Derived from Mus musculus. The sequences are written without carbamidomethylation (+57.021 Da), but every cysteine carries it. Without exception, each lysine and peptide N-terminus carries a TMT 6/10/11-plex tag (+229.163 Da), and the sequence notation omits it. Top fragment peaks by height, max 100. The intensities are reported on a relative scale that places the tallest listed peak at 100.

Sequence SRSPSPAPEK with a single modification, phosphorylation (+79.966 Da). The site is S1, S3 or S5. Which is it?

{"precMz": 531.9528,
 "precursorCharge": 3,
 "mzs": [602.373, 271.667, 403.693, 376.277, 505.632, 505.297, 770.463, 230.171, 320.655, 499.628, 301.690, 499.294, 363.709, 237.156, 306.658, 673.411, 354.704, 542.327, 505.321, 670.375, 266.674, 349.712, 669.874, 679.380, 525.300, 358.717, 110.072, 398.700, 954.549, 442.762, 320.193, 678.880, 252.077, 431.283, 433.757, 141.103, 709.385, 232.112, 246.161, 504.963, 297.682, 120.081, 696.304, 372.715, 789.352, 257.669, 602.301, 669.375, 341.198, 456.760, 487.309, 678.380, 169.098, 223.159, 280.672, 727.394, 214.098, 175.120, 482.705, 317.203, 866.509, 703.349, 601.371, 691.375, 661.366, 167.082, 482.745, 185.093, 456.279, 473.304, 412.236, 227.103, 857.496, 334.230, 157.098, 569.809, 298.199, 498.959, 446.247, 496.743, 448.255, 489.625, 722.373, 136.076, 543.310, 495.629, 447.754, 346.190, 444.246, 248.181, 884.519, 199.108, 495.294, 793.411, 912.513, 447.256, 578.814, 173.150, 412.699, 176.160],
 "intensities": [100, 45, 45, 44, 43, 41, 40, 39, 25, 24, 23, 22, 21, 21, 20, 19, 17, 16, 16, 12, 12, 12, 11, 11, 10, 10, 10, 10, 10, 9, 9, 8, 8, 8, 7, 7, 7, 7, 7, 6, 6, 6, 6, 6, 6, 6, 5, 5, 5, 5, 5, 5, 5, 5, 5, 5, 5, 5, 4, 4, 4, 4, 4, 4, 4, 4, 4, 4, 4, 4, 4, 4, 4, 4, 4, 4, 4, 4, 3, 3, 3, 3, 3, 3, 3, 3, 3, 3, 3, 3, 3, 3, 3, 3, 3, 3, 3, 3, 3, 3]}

The site is S3, and the peptide is written SRS[+79.9663]PSPAPEK. Looking at b(2) 2+ at 237.156, b(1) at 317.203 and b(2) at 473.304, the match is with S3, not with S1. The ion evidence from b(3) 2+ at 320.655, y(6) at 857.496 and y(7) at 954.549 matches a modified S3 and not a modification on S5.

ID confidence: confident
Peak assignments: 141.103 -> internal-PA-CO, 157.098 -> internal-PS-CO, 167.082 -> internal-PS-H2O, 169.098 -> internal-PA, 185.093 -> internal-PS, 199.108 -> internal-PE-CO, 227.103 -> internal-PE, 230.171 -> intact tag, 237.156 -> b(2) 2+, 271.667 -> b(3)-H3PO4 2+, 301.690 -> y(3) 2+, 317.203 -> b(1), 320.193 -> b(4)-H3PO4 2+, 320.655 -> b(3) 2+, 363.709 -> b(5)-H3PO4 2+, 376.277 -> y(1), 403.693 -> b(5)-H2O 2+, 412.236 -> b(6)-H3PO4 2+, 412.699 -> b(5) 2+, 447.754 -> b(7)-H3PO4 2+, 448.255 -> b(7)-H3PO4 2+ 13C, 456.279 -> b(2)-NH3, 473.304 -> b(2), 487.309 -> y(2)-H2O, 496.743 -> b(7) 2+, 499.294 -> prec-H3PO4 3+, 499.628 -> prec-H3PO4 3+ 13C, 505.321 -> y(2), 542.327 -> b(3)-H3PO4, 602.373 -> y(3), 673.411 -> y(4), 770.463 -> y(5), 857.496 -> y(6), 954.549 -> y(7)